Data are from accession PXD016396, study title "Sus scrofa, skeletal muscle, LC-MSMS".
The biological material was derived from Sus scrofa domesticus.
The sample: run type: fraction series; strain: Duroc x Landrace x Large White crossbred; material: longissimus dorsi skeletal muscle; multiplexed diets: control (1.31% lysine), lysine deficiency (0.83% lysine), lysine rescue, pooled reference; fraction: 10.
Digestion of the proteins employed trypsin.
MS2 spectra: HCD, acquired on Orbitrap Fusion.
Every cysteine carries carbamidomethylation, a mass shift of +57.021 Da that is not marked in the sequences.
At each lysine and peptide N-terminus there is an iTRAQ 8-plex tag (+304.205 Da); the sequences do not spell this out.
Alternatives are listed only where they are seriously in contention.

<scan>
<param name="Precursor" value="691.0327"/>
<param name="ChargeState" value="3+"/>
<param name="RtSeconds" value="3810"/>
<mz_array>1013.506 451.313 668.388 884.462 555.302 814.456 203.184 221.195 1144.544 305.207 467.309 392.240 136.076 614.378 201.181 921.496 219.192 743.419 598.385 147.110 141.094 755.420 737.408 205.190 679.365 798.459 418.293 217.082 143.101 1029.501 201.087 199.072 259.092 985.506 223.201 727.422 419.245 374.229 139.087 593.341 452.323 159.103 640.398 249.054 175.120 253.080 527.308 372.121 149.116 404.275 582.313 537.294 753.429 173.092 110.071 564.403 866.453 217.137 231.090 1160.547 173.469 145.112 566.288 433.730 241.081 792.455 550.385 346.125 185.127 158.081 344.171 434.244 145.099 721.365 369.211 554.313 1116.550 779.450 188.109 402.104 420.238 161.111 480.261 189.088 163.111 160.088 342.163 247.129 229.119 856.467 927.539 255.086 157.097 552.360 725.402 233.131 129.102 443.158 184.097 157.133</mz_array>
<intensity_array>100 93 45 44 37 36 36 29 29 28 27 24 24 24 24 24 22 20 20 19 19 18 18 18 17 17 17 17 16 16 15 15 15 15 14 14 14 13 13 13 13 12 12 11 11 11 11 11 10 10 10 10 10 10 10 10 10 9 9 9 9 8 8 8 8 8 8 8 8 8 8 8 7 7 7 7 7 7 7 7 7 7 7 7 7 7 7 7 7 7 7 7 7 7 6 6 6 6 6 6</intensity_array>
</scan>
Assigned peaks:
| m/z | ion |
|---|---|
| 451.313 | y1 +K |
| 598.385 | y2 +F |
| 727.422 | y3 +E |
| 798.459 | y4 +A |
| 392.240 | b1 +S |
| 555.302 | b2 +Y |
| 668.388 | b3 +L |
| 755.420 | b4 +S |
| 884.462 | b5 +E |
| 1013.506 | b6 +E |
| 1160.547 | b7 +M[Oxidation] |
| 537.294 | b2-18 |
| 737.408 | b4-18 |
| 866.453 | b5-18 |
| 527.308 | a2 |
| 640.398 | a3 |
| 856.467 | a5 |
| 985.506 | a6 |
| 346.125 | internal SEE |
| 136.076 | imm Y |
Likeliest peptide: SYLSEEM[Oxidation]IAEFK
Conf.: 99%
Modified residues: oxidation on M7 | Elemental formula: C79[13C]14H147N19[15N]2O29S | Calculated monoisotopic mass: 2070.0805 Da | Precursor error: -2.0 ppm | Intensity explained: 35% | Backbone bonds with an ion: 11 of 11